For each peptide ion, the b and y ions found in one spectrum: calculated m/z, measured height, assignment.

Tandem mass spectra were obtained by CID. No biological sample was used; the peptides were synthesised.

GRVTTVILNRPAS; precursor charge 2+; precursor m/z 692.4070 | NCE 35
1. 214.130[2.0] (b2)
2. 274.140[5.0] (y3)
3. 385.730[1.0] (y7²⁺)
4. 414.246[2.0] (b4)
5. 420.769[2.0] (b8²⁺)
6. 430.241[10.0] (y4)
7. 477.790[1.0] (b9²⁺)
8. 515.294[2.0] (b5)
9. 536.311[1.0] (y10²⁺)
10. 544.284[7.0] (y5)
11. 555.841[46.0] (b10²⁺)
12. 585.846[5.0] (y11²⁺)
13. 604.367[5.0] (b11²⁺)
14. 614.362[9.0] (b6)
15. 639.886[50.0] (b12²⁺)
16. 657.368[14.0] (y6)
17. 663.896[100.0] (y12²⁺)
18. 727.446[15.0] (b7)
19. 770.452[15.0] (y7)
20. 840.530[11.0] (b8)
21. 869.520[8.0] (y8)
22. 954.573[6.0] (b9)
23. 970.568[7.0] (y9)
24. 1071.616[11.0] (y10)
25. 1110.674[1.0] (b10)
26. 1170.684[14.0] (y11)

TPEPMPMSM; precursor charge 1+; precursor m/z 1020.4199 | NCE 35
1. 328.150[3.0] (b3)
2. 368.131[1.0] (y3)
3. 425.203[2.0] (b4)
4. 465.184[84.0] (y4)
5. 556.244[48.0] (b5)
6. 596.224[9.0] (y5)
7. 653.296[1.0] (b6)
8. 693.277[100.0] (y6)
9. 784.337[17.0] (b7)
10. 822.319[9.0] (y7)
11. 871.369[12.0] (b8)
12. 919.372[9.0] (y8)

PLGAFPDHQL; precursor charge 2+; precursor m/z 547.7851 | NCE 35
1. 211.144[20.0] (b2)
2. 260.160[4.0] (y2)
3. 268.166[17.0] (b3)
4. 339.203[30.0] (b4)
5. 397.219[10.0] (y3)
6. 418.208[4.0] (b8²⁺)
7. 482.238[89.0] (b9²⁺)
8. 486.271[58.0] (b5)
9. 499.259[6.0] (y9²⁺)
10. 512.246[3.0] (y4)
11. 583.324[2.0] (b6)
12. 609.299[89.0] (y5)
13. 698.351[6.0] (b7)
14. 756.367[53.0] (y6)
15. 827.405[9.0] (y7)
16. 835.410[19.0] (b8)
17. 884.426[100.0] (y8)
18. 997.510[8.0] (y9)

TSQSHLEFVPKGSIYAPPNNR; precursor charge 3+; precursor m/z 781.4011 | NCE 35
1. 299.159[2.0] (y5²⁺)
2. 465.719[5.0] (b8²⁺)
3. 500.258[4.0] (y4)
4. 541.237[4.0] (b5)
5. 597.310[81.0] (y5)
6. 608.825[3.0] (y11²⁺)
7. 627.828[2.0] (b11²⁺)
8. 654.321[11.0] (b6)
9. 656.338[5.0] (b12²⁺)
10. 657.352[32.0] (y12²⁺)
11. 668.347[32.0] (y6)
12. 699.854[10.0] (b13²⁺)
13. 706.886[10.0] (y13²⁺)
14. 756.396[10.0] (b14²⁺)
15. 831.411[60.0] (y7)
16. 837.928[5.0] (b15²⁺)
17. 844.941[18.0] (y15²⁺)
18. 873.446[19.0] (b16²⁺)
19. 901.483[22.0] (y16²⁺)
20. 930.432[17.0] (b8)
21. 944.495[8.0] (y8)
22. 970.013[5.0] (y17²⁺)
23. 970.499[8.0] (b18²⁺)
24. 1013.529[17.0] (y18²⁺)
25. 1027.521[1.0] (b19²⁺)
26. 1029.500[100.0] (b9)
27. 1031.527[18.0] (y9)
28. 1077.558[4.0] (y19²⁺)
29. 1088.548[19.0] (y10)
30. 1126.553[2.0] (b10)
31. 1216.643[2.0] (y11)
32. 1313.696[4.0] (y12)

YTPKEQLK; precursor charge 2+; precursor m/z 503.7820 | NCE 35
1. 265.118[16.0] (b2)
2. 371.727[100.0] (y6²⁺)
3. 388.255[2.0] (y3)
4. 422.250[9.0] (y7²⁺)
5. 430.729[2.0] (b7²⁺)
6. 490.266[2.0] (b4)
7. 517.298[5.0] (y4)
8. 645.393[4.0] (y5)
9. 742.446[63.0] (y6)
10. 843.493[2.0] (y7)
11. 860.451[4.0] (b7)